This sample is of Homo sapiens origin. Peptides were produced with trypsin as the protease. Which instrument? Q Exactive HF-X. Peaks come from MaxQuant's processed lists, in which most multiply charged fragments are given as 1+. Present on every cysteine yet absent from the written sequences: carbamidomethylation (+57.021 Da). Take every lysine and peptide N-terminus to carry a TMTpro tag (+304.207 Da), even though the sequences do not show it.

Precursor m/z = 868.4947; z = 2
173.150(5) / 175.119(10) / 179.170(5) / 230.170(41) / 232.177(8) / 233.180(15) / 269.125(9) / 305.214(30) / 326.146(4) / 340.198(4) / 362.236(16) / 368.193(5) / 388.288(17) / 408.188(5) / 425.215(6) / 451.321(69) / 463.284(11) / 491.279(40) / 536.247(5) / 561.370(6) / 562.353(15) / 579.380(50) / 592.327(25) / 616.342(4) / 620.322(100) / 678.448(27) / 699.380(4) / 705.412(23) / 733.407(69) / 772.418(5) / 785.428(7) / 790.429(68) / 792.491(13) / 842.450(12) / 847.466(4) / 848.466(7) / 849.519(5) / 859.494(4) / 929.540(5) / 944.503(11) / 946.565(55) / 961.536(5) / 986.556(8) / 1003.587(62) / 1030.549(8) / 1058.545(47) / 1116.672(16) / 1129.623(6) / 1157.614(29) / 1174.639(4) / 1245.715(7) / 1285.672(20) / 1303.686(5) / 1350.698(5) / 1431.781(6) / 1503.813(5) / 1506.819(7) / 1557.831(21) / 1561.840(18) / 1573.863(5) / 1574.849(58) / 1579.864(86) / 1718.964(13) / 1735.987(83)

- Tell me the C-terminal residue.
  Lysine (K).

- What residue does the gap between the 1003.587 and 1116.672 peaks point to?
  Gap 113.085: leucine or isoleucine (L/I), residue mass 113.084.

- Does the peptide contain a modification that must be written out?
  No, there is none to report.

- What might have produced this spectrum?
  GEELGPGNVQK
Assignment confidence: very strong, 99%

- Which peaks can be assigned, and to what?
  y(1) at 451.321; y(2) at 579.380; y(3) at 678.448; y(4) at 792.491; y(5) at 849.519; y(6) at 946.565; y(7) at 1003.587; y(8) at 1116.672; y(9) at 1245.715; b(1) at 362.236; b(2) at 491.279; b(3) at 620.322; b(4) at 733.407; b(5) at 790.429; b(7) at 944.503; b(8) at 1058.545; b(9) at 1157.614; b(10) at 1285.672; y(2)-H2O at 561.370; y(2)-NH3 at 562.353; y(6)-NH3 at 929.540; y(7)-NH3 at 986.556; b(5)-H2O at 772.418; a(2) at 463.284; a(3) at 592.327; a(4) at 705.412; a(8) at 1030.549; a(9) at 1129.623; parent-H2O^2+ at 859.494; parent at 1735.987; PGN internal at 269.125; GPGN internal at 326.146; PGNV internal at 368.193; whole tag at 305.214

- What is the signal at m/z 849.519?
  That peak, m/z 849.519, is y(5): the last 5 residues (GNVQK), charge 1+.